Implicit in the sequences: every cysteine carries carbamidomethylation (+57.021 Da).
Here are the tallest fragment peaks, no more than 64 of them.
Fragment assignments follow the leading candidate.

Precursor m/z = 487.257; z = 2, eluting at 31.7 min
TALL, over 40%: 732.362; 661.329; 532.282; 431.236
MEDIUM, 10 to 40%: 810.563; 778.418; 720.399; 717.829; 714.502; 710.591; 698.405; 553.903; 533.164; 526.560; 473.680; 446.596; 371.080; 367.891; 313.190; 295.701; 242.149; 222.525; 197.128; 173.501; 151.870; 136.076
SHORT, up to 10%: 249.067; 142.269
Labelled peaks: b3+ = 242.149, b4+ = 313.190, y5+ = 431.236, y6+ = 532.282, y7+ = 661.329, y8+ = 732.362
Call: GALAETGAGAR
ID confidence: 90%
Modifications: none; Elemental formula: C39H68N14O15; Calculated mass: 972.4989 Da; Share of listed intensity explained: 52%; Source protein: Small ribosomal subunit protein uS5m (Mrps5, Q99N87); Protein positions: 103-113; Species: Mus musculus; Order taken from the database: G1-L3, G7-R11

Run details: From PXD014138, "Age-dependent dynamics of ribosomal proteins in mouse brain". The sample was obtained from Mus musculus. Sample details: strain: CD-1 IGS. Enzyme used for proteolysis: trypsin. Instrument = Orbitrap Fusion.